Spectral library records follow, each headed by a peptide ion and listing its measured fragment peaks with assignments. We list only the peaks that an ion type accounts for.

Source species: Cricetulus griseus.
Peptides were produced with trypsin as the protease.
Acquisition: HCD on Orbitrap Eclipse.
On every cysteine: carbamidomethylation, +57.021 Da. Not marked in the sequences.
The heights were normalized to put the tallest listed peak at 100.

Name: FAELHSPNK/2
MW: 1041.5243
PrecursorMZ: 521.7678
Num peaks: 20
110.071 32 imm(H)
120.081 100 imm(F)
129.102 81 y1-H2O
130.086 15 y1-NH3
147.113 29 y1
191.117 52 a2
219.112 39 b2
348.153 17 b3
358.208 19 y3
403.710 9 y7-H2O 2+
412.714 8 y7 2+
445.239 27 y4
448.233 20 y8 2+
467.227 7 internal-ELHS
513.256 32 parent-NH3 2+
582.298 18 y5
685.328 9 b6
695.383 15 y6
824.422 26 y7
895.458 15 y8
Conf.: very high

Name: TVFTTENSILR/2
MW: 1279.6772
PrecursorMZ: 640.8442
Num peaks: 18
173.128 100 a2
175.119 18 y1
201.123 38 b2
219.148 16 internal-VF-CO
221.128 9 internal-FT-CO
247.145 8 internal-VF
249.123 9 internal-FT
288.203 6 y2
407.726 4 y7-H2O 2+
488.319 5 y4
531.785 4 y9-H2O 2+
602.364 13 y5
731.402 15 y6
832.451 33 y7
933.499 35 y8
1062.565 5 y9-H2O
1063.550 6 y9-NH3
1080.565 66 y9
Conf.: very high